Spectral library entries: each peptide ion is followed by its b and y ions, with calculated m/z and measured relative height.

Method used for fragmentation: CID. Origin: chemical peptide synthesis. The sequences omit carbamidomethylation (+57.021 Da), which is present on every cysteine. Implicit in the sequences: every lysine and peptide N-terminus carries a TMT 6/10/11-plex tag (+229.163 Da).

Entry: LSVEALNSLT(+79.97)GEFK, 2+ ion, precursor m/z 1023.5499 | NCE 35
343.2543; 130 (b1)
376.2757; 390 (y1)
430.2863; 120 (b2)
523.3442; 270 (y2)
529.3547; 120 (b3)
545.7728; 30 (y7++)
602.7943; 40 (y8++)
652.3867; 80 (y3)
658.3973; 300 (b4)
659.3363; 120 (y9++)
694.8549; 50 (y10++)
709.4082; 1000 (y4)
729.4344; 380 (b5)
759.3762; 60 (y11++)
808.9103; 40 (y12++)
842.5185; 470 (b6)
852.4264; 130 (y13++)
890.4222; 340 (y5)
956.5614; 430 (b7)
1003.5063; 180 (y6)
1043.5934; 140 (b8)
1090.5383; 100 (y7)
1156.6775; 170 (b9)
1204.5812; 140 (y8)
1317.6653; 80 (y9)
1337.6915; 40 (b10)
1388.7024; 130 (y10)
1394.7130; 40 (b11)
1517.7450; 30 (y11)
1523.7556; 140 (b12)
1616.8135; 40 (y12)
1670.8240; 120 (b13)
1703.8455; 70 (y13)

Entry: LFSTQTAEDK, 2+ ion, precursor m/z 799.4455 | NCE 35
343.2543; 360 (b1)
376.2757; 980 (y1)
490.3227; 330 (b2)
491.3027; 350 (y2)
577.3547; 190 (b3)
620.3453; 200 (y3)
678.4024; 160 (b4)
691.3824; 290 (y4)
792.4301; 140 (y5)
806.4610; 170 (b5)
907.5087; 210 (b6)
920.4886; 120 (y6)
978.5458; 160 (b7)
1021.5363; 240 (y7)
1107.5884; 270 (b8)
1108.5684; 560 (y8)
1222.6154; 1000 (b9)
1255.6367; 540 (y9)

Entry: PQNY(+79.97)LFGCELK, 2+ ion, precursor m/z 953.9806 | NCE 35
376.2757; 740 (y1)
455.2816; 210 (b2)
489.3598; 570 (y2)
569.3245; 210 (b3)
618.4024; 210 (y3)
669.8220; 20 (y8++)
778.4330; 220 (y4)
790.8727; 50 (y10++)
812.3541; 290 (b4)
835.4545; 1000 (y5)
925.4382; 700 (b5)
982.5229; 580 (y6)
1072.5066; 540 (b6)
1095.6069; 380 (y7)
1129.5281; 220 (b7)
1289.5587; 180 (b8)
1338.6366; 240 (y8)
1418.6013; 470 (b9)
1452.6796; 360 (y9)
1531.6854; 510 (b10)
1580.7382; 110 (y10)

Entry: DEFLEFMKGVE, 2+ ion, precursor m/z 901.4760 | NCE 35
345.1971; 310 (b1)
474.2397; 140 (b2)
591.3255; 30 (y8++)
621.3082; 130 (b3)
661.4082; 160 (y4)
664.8597; 10 (y9++)
729.3810; 20 (y10++)
734.3922; 220 (b4)
749.9044; 560 (b8++)
778.4152; 560 (b9++)
792.4487; 180 (y5)
827.9494; 1000 (b10++)
863.4348; 340 (b5)
939.5171; 300 (y6)
1010.5032; 170 (b6)
1068.5597; 220 (y7)
1141.5437; 150 (b7)
1181.6438; 160 (y8)
1328.7122; 160 (y9)
1457.7548; 280 (y10)
1498.8016; 20 (b8)
1555.8231; 10 (b9)

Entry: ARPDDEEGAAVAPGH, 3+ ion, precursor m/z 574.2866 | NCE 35
213.0982; 20 (y2)
301.2073; 10 (b1)
310.1510; 160 (y3)
335.1977; 80 (b4++)
381.1881; 30 (y4)
392.7112; 120 (b5++)
457.3084; 40 (b2)
469.2223; 20 (y10++)
480.2565; 20 (y5)
521.7538; 60 (b7++)
526.7358; 310 (y11++)
550.2645; 60 (b8++)
551.2936; 40 (y6)
554.3612; 20 (b3)
584.2493; 10 (y12++)
585.7831; 80 (b9++)
621.3016; 240 (b10++)
622.3307; 70 (y7)
669.3881; 30 (b4)
670.8358; 500 (b11++)
679.3522; 10 (y8)
706.3544; 1000 (b12++)
754.8807; 30 (b13++)
783.3915; 430 (b14++)
784.4151; 310 (b5)
937.4374; 20 (y10)
1052.4644; 20 (y11)

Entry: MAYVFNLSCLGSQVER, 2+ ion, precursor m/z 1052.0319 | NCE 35
361.2107; 290 (b1)
403.2299; 30 (y3)
432.2478; 470 (b2)
531.2885; 30 (y4)
595.3112; 850 (b3)
618.3206; 70 (y5)
675.3420; 220 (y6)
694.3796; 760 (b4)
788.4261; 150 (y7)
841.4479; 390 (b5)
871.9302; 20 (y15++)
948.4567; 240 (y8)
955.4909; 540 (b6)
1035.4888; 460 (y9)
1068.5750; 330 (b7)
1148.5729; 330 (y10)
1155.6069; 190 (b8)
1262.6157; 560 (y11)
1315.6376; 90 (b9)
1409.6842; 1000 (y12)
1428.7217; 130 (b10)
1485.7432; 80 (b11)
1508.7526; 490 (y13)
1572.7751; 40 (b12)
1671.8159; 340 (y14)
1700.8337; 40 (b13)
1742.8530; 340 (y15)
1799.9022; 30 (b14)
1928.9448; 130 (b15)

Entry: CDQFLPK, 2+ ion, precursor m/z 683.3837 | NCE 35
376.2757; 130 (y1)
390.2009; 80 (b1)
473.3285; 1000 (y2)
505.2278; 630 (b2)
586.4125; 130 (y3)
633.2864; 170 (b3)
733.4810; 100 (y4)
780.3548; 380 (b4)
861.5396; 280 (y5)
893.4388; 650 (b5)
976.5665; 90 (y6)
990.4916; 20 (b6)

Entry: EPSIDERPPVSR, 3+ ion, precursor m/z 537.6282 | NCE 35
278.1661; 10 (y5++)
356.2166; 70 (y6++)
359.2128; 30 (b1)
420.7379; 1000 (y7++)
528.7798; 50 (b7++)
555.3250; 70 (y5)
626.8359; 50 (y11++)
675.3668; 10 (b10++)
718.8828; 20 (b11++)
771.4086; 360 (b5)
900.4512; 10 (b6)

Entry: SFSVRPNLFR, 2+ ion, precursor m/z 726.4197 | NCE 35
317.2022; 200 (b1)
322.1874; 50 (y2)
403.7397; 100 (b5++)
435.2714; 75 (y3)
452.2661; 25 (b6++)
464.2707; 125 (b2)
494.7880; 25 (y8++)
509.2876; 100 (b7++)
549.3143; 50 (y4)
551.3027; 175 (b3)
565.8296; 200 (b8++)
568.3222; 125 (y9++)
639.3638; 925 (b9++)
646.3671; 1000 (y5)
650.3711; 350 (b4)
802.4683; 50 (y6)
806.4722; 525 (b5)
901.5366; 50 (y7)
903.5250; 25 (b6)
988.5687; 75 (y8)
1017.5679; 100 (b7)
1130.6520; 75 (b8)
1135.6371; 50 (y9)
1277.7203; 825 (b9)

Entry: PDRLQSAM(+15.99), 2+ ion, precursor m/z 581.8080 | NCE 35
166.0532; 30 (y1)
237.0903; 90 (y2)
324.1224; 70 (y3)
356.2212; 30 (b4++)
361.1867; 20 (y6++)
420.2505; 90 (b5++)
442.2499; 100 (b2)
452.1810; 30 (y4)
463.7665; 190 (b6++)
499.2850; 1000 (b7++)
565.2650; 230 (y5)
598.3510; 420 (b3)
711.4351; 60 (b4)
721.3661; 60 (y6)
839.4937; 80 (b5)
926.5257; 190 (b6)
997.5628; 230 (b7)